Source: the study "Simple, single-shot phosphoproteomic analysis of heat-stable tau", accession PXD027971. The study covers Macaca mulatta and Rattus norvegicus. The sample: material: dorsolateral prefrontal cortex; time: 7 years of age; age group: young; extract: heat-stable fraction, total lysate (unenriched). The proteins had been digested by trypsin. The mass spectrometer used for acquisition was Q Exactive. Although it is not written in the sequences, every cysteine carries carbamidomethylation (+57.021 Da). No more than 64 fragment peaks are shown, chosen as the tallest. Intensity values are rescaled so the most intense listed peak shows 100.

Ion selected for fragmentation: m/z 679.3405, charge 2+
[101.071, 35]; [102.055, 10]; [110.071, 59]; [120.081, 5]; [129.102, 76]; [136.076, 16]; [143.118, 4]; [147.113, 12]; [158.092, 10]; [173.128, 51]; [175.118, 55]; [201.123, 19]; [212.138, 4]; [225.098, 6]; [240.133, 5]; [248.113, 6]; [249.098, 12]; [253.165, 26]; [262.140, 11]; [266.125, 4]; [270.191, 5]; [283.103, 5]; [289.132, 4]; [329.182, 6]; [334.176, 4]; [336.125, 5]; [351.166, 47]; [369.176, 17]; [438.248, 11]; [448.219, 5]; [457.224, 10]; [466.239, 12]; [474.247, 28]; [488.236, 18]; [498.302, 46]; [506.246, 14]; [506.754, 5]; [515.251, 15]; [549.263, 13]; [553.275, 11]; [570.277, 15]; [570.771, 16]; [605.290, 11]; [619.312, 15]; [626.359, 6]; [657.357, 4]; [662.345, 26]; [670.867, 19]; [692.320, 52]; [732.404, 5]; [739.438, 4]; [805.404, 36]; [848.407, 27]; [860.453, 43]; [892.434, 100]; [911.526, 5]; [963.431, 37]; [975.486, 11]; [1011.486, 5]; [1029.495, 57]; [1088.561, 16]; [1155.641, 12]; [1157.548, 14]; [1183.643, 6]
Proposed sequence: SIQHSISMPAMR
Certainty: very strong
Calculated mass: 1356.6642 Da
Precursor error: +1.6 ppm
Share of listed intensity explained: 53%
Backbone bonds with an ion: 8 of 11
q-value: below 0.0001
Measured neutral mass: 1356.666 Da
Assigned peaks:
101.071 → imm Q
110.071 → imm H
158.092 → y1-NH3
173.128 → a2
175.118 → y1
201.123 → b2
225.098 → HS internal
266.125 → QH internal
289.132 → y2-NH3
329.182 → b3
438.248 → a4
457.224 → y4-NH3
466.239 → b4
474.247 → y4
506.246 → y9-H2O^2
515.251 → y9^2
553.275 → b5
570.277 → y10-H2O^2
570.771 → y10-NH3^2
605.290 → y5
692.320 → y6
805.404 → y7
892.434 → y8
1011.486 → y9-H2O
1029.495 → y9
1157.548 → y10
Likely co-fragmented peptide: LRLDQLTANSAR, 2+, precursor 679.38. Ions: b2 270.191, b4 498.302, y6 619.312, b5 626.359, y8 860.453, b8 911.526, y9 975.486, y10 1088.561, b11 1183.643